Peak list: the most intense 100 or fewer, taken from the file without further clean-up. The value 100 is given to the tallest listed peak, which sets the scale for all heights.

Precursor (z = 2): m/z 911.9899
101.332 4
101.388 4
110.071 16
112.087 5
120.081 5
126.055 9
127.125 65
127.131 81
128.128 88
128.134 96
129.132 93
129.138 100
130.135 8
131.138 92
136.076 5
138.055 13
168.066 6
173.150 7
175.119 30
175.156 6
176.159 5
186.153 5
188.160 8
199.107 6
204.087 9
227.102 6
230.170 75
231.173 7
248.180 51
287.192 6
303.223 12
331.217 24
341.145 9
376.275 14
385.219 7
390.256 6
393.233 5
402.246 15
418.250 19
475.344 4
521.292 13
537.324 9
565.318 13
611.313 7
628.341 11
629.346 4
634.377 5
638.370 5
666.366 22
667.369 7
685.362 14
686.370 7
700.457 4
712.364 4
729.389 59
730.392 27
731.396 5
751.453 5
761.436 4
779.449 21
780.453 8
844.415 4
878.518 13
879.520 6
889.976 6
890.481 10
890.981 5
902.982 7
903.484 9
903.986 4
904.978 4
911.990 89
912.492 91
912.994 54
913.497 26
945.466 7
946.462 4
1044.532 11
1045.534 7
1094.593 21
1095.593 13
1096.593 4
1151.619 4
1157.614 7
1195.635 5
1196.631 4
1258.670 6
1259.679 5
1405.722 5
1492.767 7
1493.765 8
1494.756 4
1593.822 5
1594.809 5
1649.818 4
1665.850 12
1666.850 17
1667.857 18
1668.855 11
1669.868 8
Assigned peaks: y1 +R = 175.119 | y3 +NL = 402.246 | y5 +PE = 628.341 | y6 +T = 729.389 | y7 +D = 844.415 | y8 +T = 945.466 | y9 +V = 1044.532 | y10 +I = 1157.614 | y11 +T = 1258.670 | y12 +F = 1405.722 | y13 +S = 1492.767 | b1 +(+229.16)-T = 331.217 | b2 +S = 418.250 | b3 +F = 565.318 | b4 +T = 666.366 | b5 +I = 779.449 | b6 +V = 878.518 | b8 +TD = 1094.593 | b9 +T = 1195.635 | y3-NH3 = 385.219 | y5-NH3 = 611.313 | y6-NH3 = 712.364 | b5-H2O = 761.436 | a1 = 303.223 | a2 = 390.256 | a3 = 537.324 | a4 = 638.370 | a5 = 751.453 | p-H2O 2+ = 902.982 | p-NH3 2+ = 903.484 | p 2+ = 911.990 | int. TP = 199.107 | int. PE = 227.102 | int. PEN = 341.145 | Imm-R-NH3 = 112.087 | Imm-F = 120.081 | whole tag = 230.170 | tag reporter = 127.125 | tag reporter = 127.131 | tag reporter = 128.128 | tag reporter = 128.134 | tag reporter = 129.132 | tag reporter = 129.138 | tag reporter = 130.135 | tag reporter = 131.138 | whole tag 13C = 231.173 | y5 13C = 629.346 | b4 13C = 667.369 | y6 13C = 730.392 | y6 13C2 = 731.396 | b5 13C = 780.453 | b6 13C = 879.520 | p-NH3 2+ 13C = 903.986 | p 2+ 13C = 912.492 | p 2+ 13C2 = 912.994 | p 2+ 13C3 = 913.497 | y8 13C = 946.462 | y9 13C = 1045.534 | b8 13C = 1095.593 | b8 13C2 = 1096.593 | b9 13C = 1196.631 | y11 13C = 1259.679 | y13 13C = 1493.765 | y13 13C2 = 1494.756
Best candidate: (+229.16)-TSFTIVTDTPENLR, 99%
Elemental formula: C77[13C]4H132N19[15N]O27; Precursor mass error: -1.3 ppm; Matched intensity: 82%; Backbone bonds with an ion: 11 of 13; Protein: LIM and SH3 domain protein 1 (LOC100710506, I3KPJ1); Protein's organism: Oreochromis niloticus; Measured neutral mass: 1821.965 Da; Order not shown by the fragments: P10-E11, N12-L13

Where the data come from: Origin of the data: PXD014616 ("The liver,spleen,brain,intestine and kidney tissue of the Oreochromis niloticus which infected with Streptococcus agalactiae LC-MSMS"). The biological source of the sample is Oreochromis niloticus niloticus. Experimental condition: fraction: 10. For digestion, trypsin was used. Fragmentation by HCD; spectra measured on Q Exactive.